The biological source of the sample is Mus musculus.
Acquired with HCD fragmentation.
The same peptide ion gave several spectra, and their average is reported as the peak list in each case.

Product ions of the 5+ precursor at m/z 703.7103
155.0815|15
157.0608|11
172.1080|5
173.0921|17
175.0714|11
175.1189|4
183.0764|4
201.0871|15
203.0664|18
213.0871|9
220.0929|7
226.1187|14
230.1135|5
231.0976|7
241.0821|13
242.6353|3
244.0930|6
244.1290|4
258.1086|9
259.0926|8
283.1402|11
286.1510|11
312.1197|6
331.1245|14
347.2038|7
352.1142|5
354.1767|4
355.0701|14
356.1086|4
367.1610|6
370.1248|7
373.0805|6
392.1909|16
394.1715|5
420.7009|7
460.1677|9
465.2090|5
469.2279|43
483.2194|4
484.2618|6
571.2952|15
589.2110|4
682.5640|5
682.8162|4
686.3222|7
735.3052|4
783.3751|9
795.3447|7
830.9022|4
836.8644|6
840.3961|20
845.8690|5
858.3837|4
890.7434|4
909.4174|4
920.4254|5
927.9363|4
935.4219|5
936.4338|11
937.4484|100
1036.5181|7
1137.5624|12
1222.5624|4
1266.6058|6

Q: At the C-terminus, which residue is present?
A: R = arginine.

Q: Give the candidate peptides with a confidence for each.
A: SDQEEAEGPQAEEDKPDGQAHETVPGPDSHTAR
Confidence: confident, 99%
Other possibilities: n/a

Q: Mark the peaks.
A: y(1) = 175.1189 | y(3) = 347.2038 | y(4) = 484.2618 | y(4)²⁺ = 242.6353 | y(5) = 571.2952 | y(5)²⁺ = 286.1510 | y(6) = 686.3222 | y(7) = 783.3751 | y(7)²⁺ = 392.1909 | y(8) = 840.3961 | y(8)²⁺ = 420.7009 | y(9) = 937.4484 | y(9)²⁺ = 469.2279 | y(10) = 1036.5181 | y(11) = 1137.5624 | y(12) = 1266.6058 | y(18)²⁺ = 936.4338 | y(23)²⁺ = 1222.5624 | y(26)³⁺ = 909.4174 | b(2) = 203.0664 | b(3) = 331.1245 | b(4) = 460.1677 | b(5) = 589.2110 | y(9)-NH3 = 920.4254 | a(2) = 175.0714 | GP internal = 155.0815 | TA internal = 173.0921 | EA-H2O internal = 183.0764 | EA internal = 201.0871 | PD internal = 213.0871 | PQ internal = 226.1187 | QE-CO internal = 230.1135 | ET internal = 231.0976 | EE-H2O internal = 241.0821 | DQ internal = 244.0930 | DK internal = 244.1290 | QE internal = 258.1086 | EE internal = 259.0926 | GPQ internal = 283.1402 | GPQA internal = 354.1767 | PGPD internal = 367.1610

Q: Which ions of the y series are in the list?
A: y1, y3, y4, y5, y6, y7, y8, y9, y10, y11, y12, y18, y23 and y26.

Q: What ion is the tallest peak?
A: The signal at m/z 937.4484 is annotated y(9): the last 9 residues (PGPDSHTAR), charge 1+.

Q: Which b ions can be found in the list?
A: b2, b3, b4 and b5.

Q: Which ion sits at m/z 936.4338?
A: The peak at m/z 936.4338 is assigned to y(18)²⁺, which represents the last 18 residues (PDGQAHETVPGPDSHTAR), charge 2+.